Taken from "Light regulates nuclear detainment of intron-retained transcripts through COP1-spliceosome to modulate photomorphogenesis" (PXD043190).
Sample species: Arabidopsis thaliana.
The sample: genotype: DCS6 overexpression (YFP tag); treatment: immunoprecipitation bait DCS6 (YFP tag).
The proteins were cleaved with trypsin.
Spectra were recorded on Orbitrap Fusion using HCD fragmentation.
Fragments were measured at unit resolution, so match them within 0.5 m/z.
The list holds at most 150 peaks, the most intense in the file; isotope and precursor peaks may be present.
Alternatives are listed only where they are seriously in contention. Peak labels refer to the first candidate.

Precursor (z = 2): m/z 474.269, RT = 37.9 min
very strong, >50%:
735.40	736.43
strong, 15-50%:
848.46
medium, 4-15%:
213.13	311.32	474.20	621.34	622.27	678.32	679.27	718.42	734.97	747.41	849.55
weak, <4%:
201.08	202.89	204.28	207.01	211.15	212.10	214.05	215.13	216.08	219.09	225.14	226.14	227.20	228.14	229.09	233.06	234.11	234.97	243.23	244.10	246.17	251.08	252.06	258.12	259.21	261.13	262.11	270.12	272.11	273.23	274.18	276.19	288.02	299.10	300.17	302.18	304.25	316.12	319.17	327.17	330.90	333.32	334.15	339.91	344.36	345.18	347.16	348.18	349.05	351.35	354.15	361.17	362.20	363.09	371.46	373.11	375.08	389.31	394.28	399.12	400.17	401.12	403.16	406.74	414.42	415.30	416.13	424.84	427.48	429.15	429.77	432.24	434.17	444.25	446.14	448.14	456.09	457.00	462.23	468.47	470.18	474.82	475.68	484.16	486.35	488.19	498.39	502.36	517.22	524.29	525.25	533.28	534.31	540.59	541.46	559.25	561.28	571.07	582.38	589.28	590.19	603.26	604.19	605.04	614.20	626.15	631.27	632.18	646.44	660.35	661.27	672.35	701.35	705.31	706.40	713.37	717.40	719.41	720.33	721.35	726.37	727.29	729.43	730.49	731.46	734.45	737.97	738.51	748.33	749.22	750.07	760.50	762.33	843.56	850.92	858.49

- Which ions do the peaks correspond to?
  * 361.17 = y3 +SVR
* 524.29 = y4 +Y
* 621.34 = y5 +P
* 311.32 = y5^2
* 678.32 = y6 +G
* 339.91 = y6^2
* 735.40 = y7 +G
* 848.46 = y8 +L
* 213.13 = b2 +VL
* 718.42 = y7-17
* 362.20 = y3 iso1
* 525.25 = y4 iso1
* 622.27 = y5 iso1
* 679.27 = y6 iso1
* 736.43 = y7 iso1
* 849.55 = y8 iso1

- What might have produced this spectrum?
  - VLGGPYSVR (0.99)

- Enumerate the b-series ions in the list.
  b2.

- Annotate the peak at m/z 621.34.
  The ion y5 gives the peak at m/z 621.34; it corresponds to the last 5 residues (PYSVR), charge 1+.

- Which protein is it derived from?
  Protein TOC75-3, chloroplastic (TOC75-3, Q9STE8), residues 716 to 724 (shared; other genes: 4).

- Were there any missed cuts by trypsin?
  No site was missed.